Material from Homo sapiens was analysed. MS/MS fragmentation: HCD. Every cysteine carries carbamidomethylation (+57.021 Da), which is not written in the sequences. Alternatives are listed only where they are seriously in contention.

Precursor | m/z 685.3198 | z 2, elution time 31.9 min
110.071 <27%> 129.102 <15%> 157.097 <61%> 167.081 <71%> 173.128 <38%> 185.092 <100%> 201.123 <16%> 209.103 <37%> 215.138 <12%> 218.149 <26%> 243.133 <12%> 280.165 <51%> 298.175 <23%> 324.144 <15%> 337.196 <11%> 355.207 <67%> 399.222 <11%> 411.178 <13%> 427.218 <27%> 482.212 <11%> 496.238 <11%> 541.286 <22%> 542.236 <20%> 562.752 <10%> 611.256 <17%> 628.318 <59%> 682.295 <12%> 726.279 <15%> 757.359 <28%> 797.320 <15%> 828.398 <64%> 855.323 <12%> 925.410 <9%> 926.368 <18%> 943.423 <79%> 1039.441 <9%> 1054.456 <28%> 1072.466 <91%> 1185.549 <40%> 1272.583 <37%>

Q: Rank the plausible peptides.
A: PSIEDAESWHAK (prob. 99%)

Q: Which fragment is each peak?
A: H immonium 110.071, y1-H2O 129.102, a2 157.097, b2-H2O 167.081, b2 185.092, y2-NH3 201.123, internal HA 209.103, internal IE-CO 215.138, y2 218.149, internal IE 243.133, b3-H2O 280.165, b3 298.175, internal WH 324.144, y3-H2O 337.196, y3 355.207, a4 399.222, internal SWH 411.178, b4 427.218, internal SWHA 482.212, y4 541.286, y5 628.318, y6 757.359, y7 828.398, y8-H2O 925.410, y8 943.423, y9-H2O 1054.456, y9 1072.466, y10 1185.549, y11 1272.583

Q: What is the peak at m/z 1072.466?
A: The identity of the m/z 1072.466 peak is y9: the last 9 residues (EDAESWHAK), charge 1+.